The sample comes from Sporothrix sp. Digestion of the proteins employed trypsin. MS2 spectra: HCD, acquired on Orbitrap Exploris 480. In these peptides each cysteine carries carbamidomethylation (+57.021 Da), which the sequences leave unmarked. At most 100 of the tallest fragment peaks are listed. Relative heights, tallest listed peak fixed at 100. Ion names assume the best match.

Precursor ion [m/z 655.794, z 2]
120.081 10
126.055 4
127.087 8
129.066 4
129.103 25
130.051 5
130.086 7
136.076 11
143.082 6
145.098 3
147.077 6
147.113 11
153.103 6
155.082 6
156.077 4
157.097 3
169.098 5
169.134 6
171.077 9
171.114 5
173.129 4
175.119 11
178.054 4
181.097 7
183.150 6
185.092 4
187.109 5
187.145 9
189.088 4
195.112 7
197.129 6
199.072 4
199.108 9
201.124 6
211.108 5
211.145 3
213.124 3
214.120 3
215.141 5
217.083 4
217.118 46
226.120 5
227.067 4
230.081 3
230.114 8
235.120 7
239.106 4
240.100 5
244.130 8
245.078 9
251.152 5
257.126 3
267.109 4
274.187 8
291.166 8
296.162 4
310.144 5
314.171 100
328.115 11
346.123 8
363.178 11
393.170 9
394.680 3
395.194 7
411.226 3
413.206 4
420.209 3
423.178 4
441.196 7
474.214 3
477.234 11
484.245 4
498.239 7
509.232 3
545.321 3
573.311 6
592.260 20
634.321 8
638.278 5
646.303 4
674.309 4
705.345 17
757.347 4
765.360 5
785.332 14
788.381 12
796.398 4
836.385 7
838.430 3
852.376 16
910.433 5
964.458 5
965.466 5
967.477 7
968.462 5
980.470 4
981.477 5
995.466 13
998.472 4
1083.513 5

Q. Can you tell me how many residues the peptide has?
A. The peptide is 12 residues long.

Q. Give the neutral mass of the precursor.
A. Taking the proton mass 1.00728 off the m/z and then multiplying by 2 gives 1309.573 Da.

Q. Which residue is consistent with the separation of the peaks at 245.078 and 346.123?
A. Peak-to-peak difference 101.045; matches threonine (T), residue mass 101.048.

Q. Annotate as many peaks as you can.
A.
129.103 → y1-H2O
130.086 → y1-NH3
147.113 → y1
217.083 → a2
217.118 → y2-NH3
227.067 → b2-H2O
245.078 → b2
291.166 → y3
328.115 → b3-H2O
346.123 → b3
420.209 → y4
441.196 → b4-H2O
477.234 → y5
592.260 → y6
705.345 → y7
788.381 → y8-CH4SO
852.376 → y8
965.466 → y9

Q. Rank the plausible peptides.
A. {"EDTIM[+15.9949]LN[+0.9840]GEGSK": 0.99}

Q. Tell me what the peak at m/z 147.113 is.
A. The annotation at m/z 147.113 is y1, which stands for the last residue (K), charge 1+.

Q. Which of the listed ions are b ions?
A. b2 and b3.

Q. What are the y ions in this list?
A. y1, y3, y4, y5, y6, y7, y8 and y9.